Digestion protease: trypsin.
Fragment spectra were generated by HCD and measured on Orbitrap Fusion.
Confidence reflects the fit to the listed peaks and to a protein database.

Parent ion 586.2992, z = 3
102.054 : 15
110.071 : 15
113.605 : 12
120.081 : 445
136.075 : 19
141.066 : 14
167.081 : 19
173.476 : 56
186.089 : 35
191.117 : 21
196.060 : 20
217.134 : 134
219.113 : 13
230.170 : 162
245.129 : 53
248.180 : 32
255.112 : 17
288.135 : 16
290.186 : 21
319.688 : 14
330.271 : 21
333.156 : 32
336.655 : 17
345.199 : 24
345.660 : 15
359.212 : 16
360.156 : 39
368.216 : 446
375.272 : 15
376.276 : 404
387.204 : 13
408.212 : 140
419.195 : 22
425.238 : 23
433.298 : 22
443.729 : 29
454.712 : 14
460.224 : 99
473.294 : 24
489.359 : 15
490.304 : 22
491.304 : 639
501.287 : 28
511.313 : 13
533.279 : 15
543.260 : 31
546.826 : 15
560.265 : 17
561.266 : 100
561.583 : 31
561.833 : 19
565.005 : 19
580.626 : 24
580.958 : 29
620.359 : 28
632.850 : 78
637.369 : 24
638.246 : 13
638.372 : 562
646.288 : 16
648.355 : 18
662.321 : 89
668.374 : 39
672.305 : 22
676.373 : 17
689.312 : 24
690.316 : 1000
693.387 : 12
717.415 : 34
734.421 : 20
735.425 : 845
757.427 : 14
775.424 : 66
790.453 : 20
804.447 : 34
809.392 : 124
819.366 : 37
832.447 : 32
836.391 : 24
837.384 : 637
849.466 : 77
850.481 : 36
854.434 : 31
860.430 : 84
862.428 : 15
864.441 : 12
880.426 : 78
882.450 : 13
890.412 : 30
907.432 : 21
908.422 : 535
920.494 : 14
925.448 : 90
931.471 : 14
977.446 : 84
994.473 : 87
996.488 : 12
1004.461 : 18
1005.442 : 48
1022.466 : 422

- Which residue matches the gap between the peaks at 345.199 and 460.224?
  Gap of 115.025 observed, consistent with residue mass 115.027 for aspartate (D).

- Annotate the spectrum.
  imm(E) (102.054), imm(F) (120.081), internal AN (186.089), internal FA-CO (191.117), internal PF-CO (217.134), internal FA (219.113), cleaved tag (230.170), internal PF (245.129), y(3)(2+) (319.688), internal FAN (333.156), b(1) (345.199), y(4)-H2O(2+) (359.212), internal PFD (360.156), y(4)(2+) (368.216), y(1) (376.276), y(5)(2+) (425.238), b(2) (460.224), y(2)-H2O (473.294), y(2) (491.304), a(3) (533.279), b(3)-H2O (543.260), precursor-NH3(3+) (580.626), precursor-NH3(3+) 13C (580.958), y(3)-H2O (620.359), y(3) (638.372), a(4) (662.321), b(4)-H2O (672.305), b(4) (690.316), y(4)-H2O (717.415), y(4) (735.425), a(5) (809.392), b(5)-H2O (819.366), y(5)-NH3 (832.447), b(5) (837.384), y(5) (849.466), a(6) (880.426), b(6)-H2O (890.412), b(6) (908.422), a(7) (994.473), b(7)-H2O (1004.461), b(7)-NH3 (1005.442), b(7) (1022.466)

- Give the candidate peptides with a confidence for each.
  [TMT6plex]-DDTEFANPFDK[TMT6plex]
Certainty: firm, 99%

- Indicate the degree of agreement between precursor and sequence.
  Expected m/z 586.2980; deviation +2.1 ppm.

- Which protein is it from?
  RRM domain-containing protein (CHLRE_06g278239v5, A8J8W6), residues 192 to 202.